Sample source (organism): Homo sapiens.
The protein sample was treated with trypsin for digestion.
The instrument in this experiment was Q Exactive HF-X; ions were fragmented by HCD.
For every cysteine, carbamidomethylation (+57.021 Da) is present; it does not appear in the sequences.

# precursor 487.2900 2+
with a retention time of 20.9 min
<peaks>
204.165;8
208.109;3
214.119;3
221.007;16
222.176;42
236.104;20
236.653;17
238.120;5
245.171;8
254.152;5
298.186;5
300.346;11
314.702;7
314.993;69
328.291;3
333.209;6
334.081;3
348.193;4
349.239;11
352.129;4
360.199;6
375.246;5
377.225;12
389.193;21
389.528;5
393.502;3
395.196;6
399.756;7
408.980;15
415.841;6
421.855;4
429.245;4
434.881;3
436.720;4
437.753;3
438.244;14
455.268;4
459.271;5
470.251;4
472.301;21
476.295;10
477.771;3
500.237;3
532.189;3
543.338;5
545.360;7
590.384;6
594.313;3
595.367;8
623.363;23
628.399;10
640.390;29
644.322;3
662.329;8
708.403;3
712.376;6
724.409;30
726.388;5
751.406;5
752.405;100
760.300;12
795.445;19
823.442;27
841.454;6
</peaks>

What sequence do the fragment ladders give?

The neutral mass calculated from the precursor m/z 487.2900 and charge 2+ is 972.565 Da.

From a start of one proton (1.007), the b ions read from the N-terminal end:
b? 377.225: +376.218 = unidentified residues
b? 476.295: +99.070 = V
b? 623.363: +147.068 = F
b? 752.405: +129.042 = E
b? 823.442: +71.037 = A
The last b ion falls 132.12 short of MH+ minus water, which corresponds to K(+4.03)

The steps fix <gap 376.218>VFEAK(+4.03), where a mass stands for residues that they leave open.

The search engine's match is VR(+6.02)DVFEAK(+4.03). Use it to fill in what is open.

376.218 = VR(+6.02)D (calculated 376.217)
Peptide mass: 972.564 Da (calculated).

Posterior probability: 99%
Ions assigned:
  204.165 y2-H2O
  222.176 y2
  245.171 b2-NH3
  333.209 y3-H2O
  360.199 b3-NH3
  377.225 b3
  429.245 y7-NH3(2+)
  437.753 y7(2+)
  459.271 b4-NH3
  476.295 b4
  595.367 a5
  623.363 b5
  712.376 y6
  724.409 a6
  752.405 b6
  795.445 a7
  823.442 b7